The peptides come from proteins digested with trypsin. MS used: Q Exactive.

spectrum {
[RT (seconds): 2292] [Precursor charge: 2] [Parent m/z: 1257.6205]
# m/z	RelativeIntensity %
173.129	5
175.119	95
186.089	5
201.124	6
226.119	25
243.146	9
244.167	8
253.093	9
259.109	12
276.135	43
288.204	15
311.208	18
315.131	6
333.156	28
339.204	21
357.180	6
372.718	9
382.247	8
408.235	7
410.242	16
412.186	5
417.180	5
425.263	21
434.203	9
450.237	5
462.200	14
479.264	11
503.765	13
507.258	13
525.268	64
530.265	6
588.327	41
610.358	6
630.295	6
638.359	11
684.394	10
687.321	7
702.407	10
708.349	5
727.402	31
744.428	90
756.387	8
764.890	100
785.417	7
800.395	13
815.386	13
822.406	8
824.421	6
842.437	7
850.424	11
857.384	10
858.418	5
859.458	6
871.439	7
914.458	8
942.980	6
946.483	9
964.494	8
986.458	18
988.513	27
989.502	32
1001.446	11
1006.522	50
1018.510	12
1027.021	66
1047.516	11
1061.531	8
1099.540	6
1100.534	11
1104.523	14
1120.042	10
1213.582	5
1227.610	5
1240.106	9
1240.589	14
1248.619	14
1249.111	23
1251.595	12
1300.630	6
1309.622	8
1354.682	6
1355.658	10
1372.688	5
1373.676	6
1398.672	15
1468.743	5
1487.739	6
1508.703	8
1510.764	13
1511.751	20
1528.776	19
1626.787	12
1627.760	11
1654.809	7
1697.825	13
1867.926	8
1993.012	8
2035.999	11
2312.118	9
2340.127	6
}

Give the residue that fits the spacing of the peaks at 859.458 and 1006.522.
gap=147.064; residue=phenylalanine (F); residue mass=147.068

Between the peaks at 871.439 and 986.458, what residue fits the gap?
The distance between the peaks is 115.019, which fits the residue mass of aspartate (D), 115.027.

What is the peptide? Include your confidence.
FQGEPAGLADIFFDFDRYHIR (99%)

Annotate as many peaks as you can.
| m/z | ion |
|---|---|
| 175.119 | y1 |
| 186.089 | int. QG |
| 226.119 | int. PAG |
| 259.109 | b2-NH3 |
| 276.135 | b2 |
| 288.204 | y2 |
| 315.131 | int. QGE |
| 333.156 | b3 |
| 339.204 | int. PAGL |
| 357.180 | int. GLAD |
| 408.235 | y3-NH3 |
| 410.242 | int. PAGLA |
| 412.186 | int. QGEP |
| 425.263 | y3 |
| 434.203 | a4 |
| 462.200 | b4 |
| 525.268 | int. PAGLAD |
| 588.327 | y4 |
| 630.295 | b6 |
| 687.321 | b7 |
| 708.349 | y10^2 |
| 727.402 | y5-NH3 |
| 744.428 | y5 |
| 756.387 | y11-NH3^2 |
| 764.890 | y11^2 |
| 800.395 | b8 |
| 822.406 | y12^2 |
| 842.437 | y6-NH3 |
| 859.458 | y6 |
| 871.439 | b9 |
| 914.458 | y14^2 |
| 942.980 | y15^2 |
| 986.458 | b10 |
| 988.513 | y7-H2O |
| 989.502 | y7-NH3 |
| 1006.522 | y7 |
| 1018.510 | y17-NH3^2 |
| 1027.021 | y17^2 |
| 1099.540 | b11 |
| 1104.523 | y8-NH3 |
| 1120.042 | y19^2 |
| 1248.619 | prec-H2O^2 |
| 1249.111 | prec-NH3^2 |
| 1251.595 | y9-NH3 |
| 1398.672 | y10-NH3 |
| 1508.703 | b14 |
| 1510.764 | y11-H2O |
| 1511.751 | y11-NH3 |
| 1528.776 | y11 |
| 1626.787 | y12-NH3 |
| 1697.825 | y13-NH3 |
| 1867.926 | y15-NH3 |
| 2035.999 | y17-NH3 |
| 2312.118 | a20 |
| 2340.127 | b20 |

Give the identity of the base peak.
The peak at m/z 764.890 comes from y11^2, that is, the last 11 residues (IFFDFDRYHIR), charge 2+.

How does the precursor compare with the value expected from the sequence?
Since the calculated m/z is 1257.6137, the error works out to +5.4 ppm.

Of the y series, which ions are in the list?
y1, y2, y3, y4, y5, y6, y7, y10, y11, y12, y14, y15, y17 and y19.

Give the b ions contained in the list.
b2, b3, b4, b6, b7, b8, b9, b10, b11, b14 and b20.